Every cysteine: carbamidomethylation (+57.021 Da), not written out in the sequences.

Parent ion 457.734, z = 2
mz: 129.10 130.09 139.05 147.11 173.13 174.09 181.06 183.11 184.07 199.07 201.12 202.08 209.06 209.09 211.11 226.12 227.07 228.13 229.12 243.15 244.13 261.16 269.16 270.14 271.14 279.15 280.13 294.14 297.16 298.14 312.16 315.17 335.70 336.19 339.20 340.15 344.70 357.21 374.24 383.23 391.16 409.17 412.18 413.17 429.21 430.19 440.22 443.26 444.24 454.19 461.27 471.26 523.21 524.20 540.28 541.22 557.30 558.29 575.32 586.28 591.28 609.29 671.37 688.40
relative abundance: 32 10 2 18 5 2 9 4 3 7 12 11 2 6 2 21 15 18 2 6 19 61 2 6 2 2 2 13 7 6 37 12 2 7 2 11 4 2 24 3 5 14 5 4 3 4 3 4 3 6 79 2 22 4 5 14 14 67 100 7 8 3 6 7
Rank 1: [Gln->pyro-Glu]-QDINSLNK
Est. probability: 0.99
Mods: cyclisation to pyroglutamate on the N-terminus
Share of listed intensity explained: 82%
Bonds covered: 6 of 7
Source protein: Syntaxin-5 (STX5, Q13190)
Residues the ladder does not order: Q1-D2
Annotated peaks:
y_1 147.11
y_2 261.16
y_3 374.24
y_4 461.27
y_5 575.32
y_6 688.40
y_6 2+ 344.70
b_2 227.07
b_3 340.15
b_4 454.19
y_1-H2O 129.10
y_1-NH3 130.09
y_2-H2O 243.15
y_2-NH3 244.13
y_3-NH3 357.21
y_4-H2O 443.26
y_4-NH3 444.24
y_5-H2O 557.30
y_5-NH3 558.29
y_5-H2O 2+ 279.15
y_6-NH3 671.37
y_6-H2O 2+ 335.70
y_6-NH3 2+ 336.19
b_2-H2O 209.06
b_5-H2O 523.21
b_5-NH3 524.20
a_2 199.07
a_3 312.16
internal-SL-CO 173.13
internal-NS-CO 174.09
internal-SL-H2O 183.11
internal-NS-H2O 184.07
internal-SL 201.12
internal-NS 202.08
internal-IN 228.13
internal-DI 229.12
internal-INS-H2O 297.16
internal-INS 315.17
internal-NSLN 429.21
internal-DINS 430.19

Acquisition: The analysed material came from Homo sapiens. For digestion, trypsin was used. Fragment ions were generated by HCD.